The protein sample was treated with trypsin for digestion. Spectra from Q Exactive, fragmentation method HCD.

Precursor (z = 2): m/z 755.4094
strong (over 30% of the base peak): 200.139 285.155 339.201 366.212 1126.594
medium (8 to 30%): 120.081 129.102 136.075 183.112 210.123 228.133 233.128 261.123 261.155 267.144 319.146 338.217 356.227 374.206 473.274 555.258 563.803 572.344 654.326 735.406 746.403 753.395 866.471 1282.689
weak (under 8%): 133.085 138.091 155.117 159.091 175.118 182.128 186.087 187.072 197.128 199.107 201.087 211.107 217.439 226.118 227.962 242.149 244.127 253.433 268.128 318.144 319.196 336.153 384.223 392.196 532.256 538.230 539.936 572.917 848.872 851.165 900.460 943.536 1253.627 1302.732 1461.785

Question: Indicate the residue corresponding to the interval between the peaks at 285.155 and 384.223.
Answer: The peaks are 99.068 apart, matching valine (V) with residue mass 99.068.

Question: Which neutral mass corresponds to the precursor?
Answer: Mass (neutral) 1508.804 Da, computed as (m/z − 1.00728) × 2.

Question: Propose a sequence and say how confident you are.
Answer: {"QVGVPYIVVYMNK": 0.99}

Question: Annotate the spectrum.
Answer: 129.102 -> y1-H2O+, 136.075 -> imm(Y), 197.128 -> int(VP), 200.139 -> a2+, 210.123 -> b2-H2O+, 211.107 -> b2-NH3+, 228.133 -> b2+, 233.128 -> int(PY-CO), 244.127 -> y2-NH3+, 261.123 -> int(PY), 261.155 -> y2+, 267.144 -> b3-H2O+, 268.128 -> b3-NH3+, 285.155 -> b3+, 356.227 -> a4+, 366.212 -> b4-H2O+, 374.206 -> int(PYI), 384.223 -> b4+, 392.196 -> y3+, 473.274 -> int(VPYI), 538.230 -> y4-NH3+, 555.258 -> y4+, 563.803 -> y9++, 572.344 -> int(PYIVV), 654.326 -> y5+, 735.406 -> int(PYIVVY), 746.403 -> parent-H2O++, 753.395 -> y6+, 866.471 -> y7+, 1126.594 -> y9+, 1282.689 -> y11+

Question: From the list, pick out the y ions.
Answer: y2, y3, y4, y5, y6, y7, y9 and y11.